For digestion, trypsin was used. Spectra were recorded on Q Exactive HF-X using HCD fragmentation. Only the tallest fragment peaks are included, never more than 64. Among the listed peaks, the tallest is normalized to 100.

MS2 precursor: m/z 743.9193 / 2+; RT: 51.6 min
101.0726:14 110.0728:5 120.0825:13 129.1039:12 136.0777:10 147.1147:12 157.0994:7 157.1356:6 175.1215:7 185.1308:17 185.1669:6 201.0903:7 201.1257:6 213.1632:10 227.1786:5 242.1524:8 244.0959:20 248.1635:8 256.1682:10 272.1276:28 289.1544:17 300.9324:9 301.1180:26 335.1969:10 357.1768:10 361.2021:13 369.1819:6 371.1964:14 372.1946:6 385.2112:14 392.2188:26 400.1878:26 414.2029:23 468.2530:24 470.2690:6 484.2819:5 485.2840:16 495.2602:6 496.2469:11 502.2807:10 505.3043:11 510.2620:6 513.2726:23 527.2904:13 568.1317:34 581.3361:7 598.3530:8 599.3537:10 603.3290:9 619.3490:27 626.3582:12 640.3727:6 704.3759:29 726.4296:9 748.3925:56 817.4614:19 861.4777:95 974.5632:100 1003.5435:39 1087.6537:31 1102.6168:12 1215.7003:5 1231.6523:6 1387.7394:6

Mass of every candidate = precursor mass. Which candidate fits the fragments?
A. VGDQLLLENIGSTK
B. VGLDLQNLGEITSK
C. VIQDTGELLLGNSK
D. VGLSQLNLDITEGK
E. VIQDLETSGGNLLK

Candidate A.

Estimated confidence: 99%
Ions assigned: 101.0726 -> immonium Q; 129.1039 -> a2; 147.1147 -> y1; 157.0994 -> b2; 227.1786 -> internal-LL; 242.1524 -> internal-QL; 244.0959 -> internal-DQ; 248.1635 -> y2; 272.1276 -> b3; 301.1180 -> internal-GDQ; 335.1969 -> y3; 372.1946 -> a4; 392.2188 -> y4; 400.1878 -> b4; 414.2029 -> internal-GDQL; 470.2690 -> internal-DQLL; 495.2602 -> b5-18; 496.2469 -> b5-17; 505.3043 -> y5; 513.2726 -> b5; 599.3537 -> y11-18(2+); 619.3490 -> y6; 626.3582 -> b6; 748.3925 -> y7; 861.4777 -> y8; 974.5632 -> y9; 1087.6537 -> y10; 1215.7003 -> y11